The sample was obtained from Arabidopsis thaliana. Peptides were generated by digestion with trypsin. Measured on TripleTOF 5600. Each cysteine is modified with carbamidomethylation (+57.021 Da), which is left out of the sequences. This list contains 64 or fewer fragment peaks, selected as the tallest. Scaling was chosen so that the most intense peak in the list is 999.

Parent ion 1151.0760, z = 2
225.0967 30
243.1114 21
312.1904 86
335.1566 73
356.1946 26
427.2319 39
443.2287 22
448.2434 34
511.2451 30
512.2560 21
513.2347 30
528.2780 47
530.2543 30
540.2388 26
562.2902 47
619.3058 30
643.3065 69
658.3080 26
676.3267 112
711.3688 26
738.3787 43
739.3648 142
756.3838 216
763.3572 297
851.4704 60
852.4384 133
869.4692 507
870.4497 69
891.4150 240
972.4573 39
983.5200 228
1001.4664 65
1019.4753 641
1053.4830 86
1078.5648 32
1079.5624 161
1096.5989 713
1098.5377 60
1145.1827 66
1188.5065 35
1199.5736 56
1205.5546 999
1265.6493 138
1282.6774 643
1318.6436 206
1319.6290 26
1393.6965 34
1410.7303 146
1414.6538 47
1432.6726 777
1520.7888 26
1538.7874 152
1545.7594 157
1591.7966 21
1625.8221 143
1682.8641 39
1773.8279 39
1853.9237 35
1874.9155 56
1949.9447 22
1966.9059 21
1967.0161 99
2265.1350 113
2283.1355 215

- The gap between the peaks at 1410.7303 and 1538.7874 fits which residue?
  Taking the difference yields 128.0571, in agreement with glutamine (Q), residue mass 128.0586.

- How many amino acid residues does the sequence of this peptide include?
  21 residues long.

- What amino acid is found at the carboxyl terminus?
  Glutamine, written Q.

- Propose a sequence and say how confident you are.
  LNQATDIINLWQQSGGNLTSQ
Match confidence: secure, 99%
Runners-up: none close

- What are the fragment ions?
  243.1114 -> int NQ, 335.1566 -> y3, 356.1946 -> b3, 427.2319 -> b4, 448.2434 -> y4, 511.2451 -> b5-NH3, 512.2560 -> b5-NH3 isotope, 528.2780 -> b5, 562.2902 -> y5, 619.3058 -> y6, 643.3065 -> b6, 658.3080 -> y7-H2O, 676.3267 -> y7, 738.3787 -> b7-H2O, 739.3648 -> b7-NH3, 756.3838 -> b7, 763.3572 -> y8, 851.4704 -> b8-H2O, 852.4384 -> b8-NH3, 869.4692 -> b8, 891.4150 -> y9, 983.5200 -> b9, 1001.4664 -> y10-H2O, 1019.4753 -> y10, 1078.5648 -> b10-H2O, 1079.5624 -> b10-NH3, 1096.5989 -> b10, 1188.5065 -> y11-NH3, 1205.5546 -> y11, 1265.6493 -> b11-NH3, 1282.6774 -> b11, 1318.6436 -> y12, 1319.6290 -> y12 isotope, 1393.6965 -> b12-NH3, 1410.7303 -> b12, 1414.6538 -> y13-H2O, 1432.6726 -> y13, 1520.7888 -> b13-H2O, 1538.7874 -> b13, 1545.7594 -> y14, 1625.8221 -> b14, 1682.8641 -> b15, 1853.9237 -> b17, 1874.9155 -> y17, 1949.9447 -> b18-NH3, 1967.0161 -> b18

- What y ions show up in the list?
  y3, y4, y5, y6, y7, y8, y9, y10, y11, y12, y13, y14 and y17.

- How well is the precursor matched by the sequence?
  With a calculated m/z of 1151.0771, the error comes to -1.0 ppm.

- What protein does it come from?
  Small ribosomal subunit protein cS23z (At1g68590, Q9SX22), residues 146 to 166; the same sequence is also encoded elsewhere (other genes: 1).